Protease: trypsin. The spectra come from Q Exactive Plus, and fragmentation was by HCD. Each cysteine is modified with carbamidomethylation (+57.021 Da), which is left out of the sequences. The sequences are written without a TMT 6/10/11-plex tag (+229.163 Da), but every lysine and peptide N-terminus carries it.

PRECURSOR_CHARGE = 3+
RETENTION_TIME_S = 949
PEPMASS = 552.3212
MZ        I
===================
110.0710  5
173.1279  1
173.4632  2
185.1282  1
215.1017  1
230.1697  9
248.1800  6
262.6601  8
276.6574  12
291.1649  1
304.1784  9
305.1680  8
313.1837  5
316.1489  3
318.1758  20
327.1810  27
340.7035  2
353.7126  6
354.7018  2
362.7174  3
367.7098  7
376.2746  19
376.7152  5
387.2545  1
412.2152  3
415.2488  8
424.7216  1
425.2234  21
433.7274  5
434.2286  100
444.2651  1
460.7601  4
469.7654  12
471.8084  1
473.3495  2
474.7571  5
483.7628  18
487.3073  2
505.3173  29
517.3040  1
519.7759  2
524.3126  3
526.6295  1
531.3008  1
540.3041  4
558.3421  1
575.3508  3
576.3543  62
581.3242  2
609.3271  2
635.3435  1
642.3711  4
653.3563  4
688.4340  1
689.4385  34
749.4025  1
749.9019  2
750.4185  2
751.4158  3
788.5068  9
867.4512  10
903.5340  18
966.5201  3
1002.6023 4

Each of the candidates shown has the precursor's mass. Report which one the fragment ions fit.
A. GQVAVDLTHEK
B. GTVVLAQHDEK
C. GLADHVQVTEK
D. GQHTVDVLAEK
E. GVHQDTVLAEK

D, which is GQHTVDVLAEK. b and y ions matched in the spectrum: 4 for A, 3 for B, 2 for C, 17 for D and 11 for E.

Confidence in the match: near certain
Ion assignments:
  376.27 y1
  505.32 y2
  576.35 y3
  689.44 y4
  788.51 y5
  903.53 y6
  1002.60 y7
  415.25 b2
  276.66 b3 2+
  653.36 b4
  327.18 b4 2+
  376.72 b5 2+
  867.45 b6
  434.23 b6 2+
  966.52 b7
  483.76 b7 2+
  540.30 b8 2+
  487.31 y2-H2O
  558.34 y3-H2O
  635.34 b4-H2O
  318.18 b4-H2O 2+
  367.71 b5-H2O 2+
  425.22 b6-H2O 2+
  474.76 b7-H2O 2+
  531.30 b8-H2O 2+
  387.25 a2
  524.31 a3
  185.13 int LA
  215.10 int VD
  316.15 int TVD
  110.07 imm(H)
  230.17 cleaved tag